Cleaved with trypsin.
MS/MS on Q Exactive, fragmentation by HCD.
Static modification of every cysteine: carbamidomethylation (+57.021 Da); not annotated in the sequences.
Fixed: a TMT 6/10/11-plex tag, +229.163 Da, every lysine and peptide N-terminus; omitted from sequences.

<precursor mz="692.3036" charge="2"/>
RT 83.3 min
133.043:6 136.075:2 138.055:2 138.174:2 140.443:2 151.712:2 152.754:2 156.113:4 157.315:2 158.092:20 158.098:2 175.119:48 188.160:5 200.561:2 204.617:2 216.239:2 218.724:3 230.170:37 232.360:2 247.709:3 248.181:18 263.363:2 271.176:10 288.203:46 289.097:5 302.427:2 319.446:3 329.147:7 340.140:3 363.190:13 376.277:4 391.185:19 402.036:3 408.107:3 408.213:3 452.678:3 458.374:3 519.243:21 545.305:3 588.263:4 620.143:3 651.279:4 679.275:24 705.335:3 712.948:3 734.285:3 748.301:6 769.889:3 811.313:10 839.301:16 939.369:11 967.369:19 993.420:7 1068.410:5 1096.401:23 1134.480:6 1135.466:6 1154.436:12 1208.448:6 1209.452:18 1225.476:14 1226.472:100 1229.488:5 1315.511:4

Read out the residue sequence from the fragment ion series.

A neutral mass of 1382.593 Da follows from the precursor at m/z 692.3036 with charge 2+.

y series, C-terminal end first, starting from the mass of water plus a proton (19.018):
y1 175.119: +156.101 = R
y2 288.203: +113.084 = L/I
y4 545.305: +257.102 = perhaps A + W, or C(+57.02) + P, or E + Q (order unknown)
y5 705.335: +160.030 = C(+57.02)
Going from the last y ion to the whole peptide (MH+): 678.26 = residues left unassigned

The b ions, taken from the N-terminus, build up from a proton (1.007):
b2 519.243: +518.236 = perhaps C(+57.02) + E, after taking off the terminal +229.16 (order unknown)
b3 679.275: +160.032 = C(+57.02)
b4 839.301: +160.026 = C(+57.02)
b5 967.369: +128.068 = Q
b6 1096.401: +129.032 = E
Remaining mass between the last b ion and MH+ - H2O: 269.19 = perhaps L/I + R (order unknown)

Sequence with mass gaps: [gap 518.236]CCQELR. I and L are not distinguished.

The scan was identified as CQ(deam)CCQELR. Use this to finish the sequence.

- (tmt)-C(cam)Q(deam): calculated 518.236, observed 518.236
Whole peptide: calculated 1382.594 Da, measured 1382.593.

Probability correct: 0.99
Marked peaks:
C(cam) immonium 133.043
y1-NH3 158.092
y1 175.119
whole tag 230.170
y2-NH3 271.176
y2 288.203
b2 519.243
y4 545.305
a3 651.279
b3 679.275
y5 705.335
a4 811.313
b4 839.301
a5 939.369
b5 967.369
a6 1068.410
b6 1096.401